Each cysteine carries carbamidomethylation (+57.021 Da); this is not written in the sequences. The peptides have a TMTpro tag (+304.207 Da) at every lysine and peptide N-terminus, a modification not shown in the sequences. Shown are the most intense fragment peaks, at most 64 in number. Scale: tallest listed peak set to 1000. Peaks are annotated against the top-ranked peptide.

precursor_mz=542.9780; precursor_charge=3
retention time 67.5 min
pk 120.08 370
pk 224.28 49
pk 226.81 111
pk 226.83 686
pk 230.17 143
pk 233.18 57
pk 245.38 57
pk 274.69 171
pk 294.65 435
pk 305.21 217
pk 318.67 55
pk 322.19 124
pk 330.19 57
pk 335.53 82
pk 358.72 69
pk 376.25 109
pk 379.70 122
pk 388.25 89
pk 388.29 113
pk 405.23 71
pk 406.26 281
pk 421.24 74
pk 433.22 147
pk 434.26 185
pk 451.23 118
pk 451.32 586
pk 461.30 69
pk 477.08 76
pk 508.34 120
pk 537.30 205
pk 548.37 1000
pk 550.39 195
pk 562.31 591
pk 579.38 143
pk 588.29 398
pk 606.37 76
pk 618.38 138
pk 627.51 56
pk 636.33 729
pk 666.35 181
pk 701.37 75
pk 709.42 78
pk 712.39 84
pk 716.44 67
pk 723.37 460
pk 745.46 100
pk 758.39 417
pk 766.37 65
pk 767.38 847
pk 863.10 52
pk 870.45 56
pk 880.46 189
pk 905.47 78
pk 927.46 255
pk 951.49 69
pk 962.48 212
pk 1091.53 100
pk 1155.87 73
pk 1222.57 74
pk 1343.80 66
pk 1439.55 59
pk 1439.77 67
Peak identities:
451.32 y1 +K
548.37 y2 +P
274.69 y2^2
376.25 b1 +A
636.33 b3 +ME
767.38 b4 +M
880.46 b5 +L
951.49 b6 +A
537.30 precursor-17^3
305.21 whole tag
Leading candidate: AMEMLAQPK
Match confidence: very strong
Next best: none
Modified residues: only the fixed ones
Calculated mass: 1625.9130 Da
Precursor error: -0.5 ppm
Explained intensity: 34%
Bonds covered: 7 of 8
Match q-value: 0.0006
Protein match: DNA topoisomerase 1 (topA, Q6MP96)
Organism: Bdellovibrio bacteriovorus
Neutral mass: 1625.912 Da
Residues the ladder does not order: M2-E3

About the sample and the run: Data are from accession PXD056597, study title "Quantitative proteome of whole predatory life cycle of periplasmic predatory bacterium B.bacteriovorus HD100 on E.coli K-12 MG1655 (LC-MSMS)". The sample was taken from Bdellovibrio bacteriovorus HD100. Enzymatic digestion was performed using trypsin. Instrument | Orbitrap Fusion Lumos.